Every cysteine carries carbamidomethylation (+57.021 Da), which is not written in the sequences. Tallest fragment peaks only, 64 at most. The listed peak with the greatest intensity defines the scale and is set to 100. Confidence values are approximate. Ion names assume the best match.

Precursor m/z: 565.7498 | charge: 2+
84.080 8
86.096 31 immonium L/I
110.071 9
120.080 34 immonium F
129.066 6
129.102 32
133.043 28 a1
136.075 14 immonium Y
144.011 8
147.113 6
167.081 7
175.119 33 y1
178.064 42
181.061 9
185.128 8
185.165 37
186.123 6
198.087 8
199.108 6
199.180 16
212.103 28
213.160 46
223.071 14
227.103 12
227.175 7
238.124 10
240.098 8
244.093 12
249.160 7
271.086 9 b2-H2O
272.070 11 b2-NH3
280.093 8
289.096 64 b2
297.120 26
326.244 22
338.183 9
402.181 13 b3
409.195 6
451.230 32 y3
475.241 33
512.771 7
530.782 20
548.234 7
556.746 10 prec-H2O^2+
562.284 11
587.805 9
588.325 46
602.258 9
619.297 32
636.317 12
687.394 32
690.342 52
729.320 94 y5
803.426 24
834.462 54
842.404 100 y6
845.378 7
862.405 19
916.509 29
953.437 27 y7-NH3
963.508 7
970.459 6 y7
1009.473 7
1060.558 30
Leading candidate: CQIYDFER
Confidence: 99%
Chemical formula: C49H71N13O16S
Calculated monoisotopic mass: 1129.4862 Da
Error: -1.1 ppm
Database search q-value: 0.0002
From protein: DNA polymerase III subunit gamma/tau (dnaX, A0A2M8TRD9)
Neutral mass: 1129.485 Da

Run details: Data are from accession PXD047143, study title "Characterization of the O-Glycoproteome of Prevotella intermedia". The biological source of the sample is Prevotella intermedia ATCC 25611 = DSM 20706. Sample conditions: strain: ATCC 25611. Proteins were cut into peptides with trypsin. Instrument: Orbitrap Fusion Lumos.